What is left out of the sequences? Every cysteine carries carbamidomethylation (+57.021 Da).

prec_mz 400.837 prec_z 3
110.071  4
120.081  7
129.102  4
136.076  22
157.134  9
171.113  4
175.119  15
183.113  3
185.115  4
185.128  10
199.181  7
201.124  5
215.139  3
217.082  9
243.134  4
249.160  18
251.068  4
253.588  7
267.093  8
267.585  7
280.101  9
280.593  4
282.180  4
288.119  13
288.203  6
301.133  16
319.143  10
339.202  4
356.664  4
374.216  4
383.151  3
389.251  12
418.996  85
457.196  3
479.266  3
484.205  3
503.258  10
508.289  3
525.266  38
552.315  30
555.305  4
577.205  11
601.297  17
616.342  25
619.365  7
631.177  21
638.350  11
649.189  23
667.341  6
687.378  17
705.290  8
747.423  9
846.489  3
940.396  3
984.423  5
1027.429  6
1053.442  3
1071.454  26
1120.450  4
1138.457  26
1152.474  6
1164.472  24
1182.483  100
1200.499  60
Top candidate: ESAAHDYTLR with a calcium ion in place of two protons (+37.947 Da); the site is not settled (90%)
From protein: Tyrosine-protein phosphatase non-receptor type 11 (PTPN11, Q06124); Residues: 390-399; Observed mass: 1199.489 Da
Labelled peaks: y1 175.119, y2 288.203, y3 389.251, y4 552.315, y5 705.290, y7 2+ 457.196, y8 984.423, y9 1071.454, b2 217.082, b3 288.119, b6 649.189, y8-NH3 2+ 484.205, y9-H2O 1053.442, b6-H2O 631.177, precursor 1200.499, Imm-H 110.071, Imm-Y 136.076

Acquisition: Taxon: Homo sapiens. The sample: strain: Jurkat T cells with heavy-labelled Raji B cells; material: PD-1-OST affinity-purified complexes from cell lysate; extract: Strep-Tactin affinity purification. The proteins underwent trypsin digestion. Data were collected on Orbitrap Fusion Lumos. Where isotope peaks gave a fragment's charge, it was converted to its singly charged m/z.